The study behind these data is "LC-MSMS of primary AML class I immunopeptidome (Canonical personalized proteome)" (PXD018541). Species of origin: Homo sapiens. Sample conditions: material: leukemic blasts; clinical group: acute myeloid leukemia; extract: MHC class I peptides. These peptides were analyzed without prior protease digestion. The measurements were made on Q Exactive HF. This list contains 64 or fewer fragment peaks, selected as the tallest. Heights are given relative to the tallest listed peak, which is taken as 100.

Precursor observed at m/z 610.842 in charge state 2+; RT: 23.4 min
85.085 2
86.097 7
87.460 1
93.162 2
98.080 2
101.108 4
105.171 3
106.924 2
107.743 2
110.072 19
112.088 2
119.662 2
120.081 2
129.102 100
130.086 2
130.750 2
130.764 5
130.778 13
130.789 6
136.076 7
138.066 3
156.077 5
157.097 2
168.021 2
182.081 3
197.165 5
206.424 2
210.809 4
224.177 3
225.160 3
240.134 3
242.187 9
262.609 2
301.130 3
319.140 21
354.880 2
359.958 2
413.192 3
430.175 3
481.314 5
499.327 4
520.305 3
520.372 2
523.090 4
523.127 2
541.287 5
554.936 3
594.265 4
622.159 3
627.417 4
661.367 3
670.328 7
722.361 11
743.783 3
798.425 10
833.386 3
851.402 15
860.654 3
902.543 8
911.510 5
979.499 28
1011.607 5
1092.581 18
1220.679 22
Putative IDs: {"KLKEKFQHY": "99%"}
PTMs: none
Molecular formula: C58H89N15O14
Matched intensity: 49%
Cleavages seen: 7 of 8
Protein: DDB1- and CUL4-associated factor 13 (DCAF13, Q9NV06)
Protein positions: 376-384
Measured neutral mass: 1219.669 Da
Residues the ladder does not order: F6-Q7
Fragment ions:
| m/z | ion |
|---|---|
| 86.10 | imm. L/I |
| 101.11 | a1 |
| 110.07 | imm. H |
| 120.08 | imm. F |
| 136.08 | imm. Y |
| 182.08 | y1 |
| 224.18 | b2-H2O |
| 225.16 | b2-NH3 |
| 242.19 | b2 |
| 301.13 | y2-H2O |
| 319.14 | y2 |
| 413.19 | int. FQH |
| 430.18 | y3-NH3 |
| 481.31 | b4-H2O |
| 499.33 | b4 |
| 520.31 | b8^2 |
| 541.29 | int. KFQH |
| 594.27 | y4 |
| 627.42 | b5 |
| 722.36 | y5 |
| 833.39 | y6-H2O |
| 851.40 | y6 |
| 902.54 | b7 |
| 979.50 | y7 |
| 1092.58 | y8 |
| 1220.68 | precursor |